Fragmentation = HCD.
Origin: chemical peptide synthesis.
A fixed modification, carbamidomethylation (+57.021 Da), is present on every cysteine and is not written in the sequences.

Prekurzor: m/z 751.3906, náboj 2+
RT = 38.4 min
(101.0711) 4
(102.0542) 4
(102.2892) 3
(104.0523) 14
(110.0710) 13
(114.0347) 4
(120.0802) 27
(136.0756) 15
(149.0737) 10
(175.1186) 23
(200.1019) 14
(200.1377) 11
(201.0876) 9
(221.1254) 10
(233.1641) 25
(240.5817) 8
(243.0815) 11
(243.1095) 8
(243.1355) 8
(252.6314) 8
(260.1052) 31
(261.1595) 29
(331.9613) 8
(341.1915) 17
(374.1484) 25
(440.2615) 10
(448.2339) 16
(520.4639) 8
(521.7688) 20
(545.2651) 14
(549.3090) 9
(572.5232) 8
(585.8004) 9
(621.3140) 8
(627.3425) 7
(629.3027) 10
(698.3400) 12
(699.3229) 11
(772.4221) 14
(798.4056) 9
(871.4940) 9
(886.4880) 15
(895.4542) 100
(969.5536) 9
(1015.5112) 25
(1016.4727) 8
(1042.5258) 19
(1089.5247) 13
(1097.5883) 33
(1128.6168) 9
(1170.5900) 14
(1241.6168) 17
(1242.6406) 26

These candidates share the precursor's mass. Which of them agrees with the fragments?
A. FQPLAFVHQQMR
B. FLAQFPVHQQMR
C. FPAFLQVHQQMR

Answer: B

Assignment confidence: firm, 99%
Peak labels: 175.1186 = y1 +R, 699.3229 = y5, 798.4056 = y6 +V, 895.4542 = y7 +P, 448.2339 = y7²⁺, 1042.5258 = y8 +F, 521.7688 = y8²⁺, 1170.5900 = y9 +Q, 585.8004 = y9²⁺, 1241.6168 = y10 +A, 621.3140 = y10²⁺, 261.1595 = b2 +FL, 233.1641 = a2, 200.1019 = internal-AQ, 260.1052 = internal-QM, 101.0711 = imm. Q, 104.0523 = imm. M, 110.0710 = imm. H, 120.0802 = imm. F